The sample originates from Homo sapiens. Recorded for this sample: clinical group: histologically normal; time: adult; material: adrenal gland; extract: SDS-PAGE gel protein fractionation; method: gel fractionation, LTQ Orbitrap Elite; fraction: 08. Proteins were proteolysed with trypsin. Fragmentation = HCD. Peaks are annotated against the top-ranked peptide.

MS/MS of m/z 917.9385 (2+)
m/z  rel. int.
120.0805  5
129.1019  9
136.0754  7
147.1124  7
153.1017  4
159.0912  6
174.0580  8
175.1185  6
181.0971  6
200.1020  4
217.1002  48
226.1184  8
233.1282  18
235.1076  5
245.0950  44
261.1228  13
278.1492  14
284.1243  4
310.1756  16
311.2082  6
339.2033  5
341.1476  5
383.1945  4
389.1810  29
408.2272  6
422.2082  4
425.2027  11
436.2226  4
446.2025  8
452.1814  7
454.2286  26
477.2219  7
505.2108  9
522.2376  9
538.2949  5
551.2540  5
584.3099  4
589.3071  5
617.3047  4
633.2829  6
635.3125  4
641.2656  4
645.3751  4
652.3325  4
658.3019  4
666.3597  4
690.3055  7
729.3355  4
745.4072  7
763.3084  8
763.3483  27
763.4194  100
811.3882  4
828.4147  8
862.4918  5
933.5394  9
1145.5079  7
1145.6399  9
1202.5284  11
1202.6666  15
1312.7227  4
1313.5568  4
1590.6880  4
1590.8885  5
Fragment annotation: 217.1002 is a2 | 245.0950 is b2 | 389.1810 is internal PYQ | 454.2286 is internal PGALD | 310.1756 is y2 | 425.2027 is y3 | 505.2108 is b4 | 129.1019 is y1-H2O | 446.2025 is internal PYQG | 226.1184 is internal PGA | 174.0580 is b1 | 136.0754 is Y immonium | 147.1124 is y1 | 339.2033 is internal PGAL | 341.1476 is internal GPDA | 383.1945 is internal PDAV | 284.1243 is internal PDA
Putative peptide: [Acetyl]-MAPYQGPDAVPGALDYK
Probability correct: 90%
Explained intensity: 38%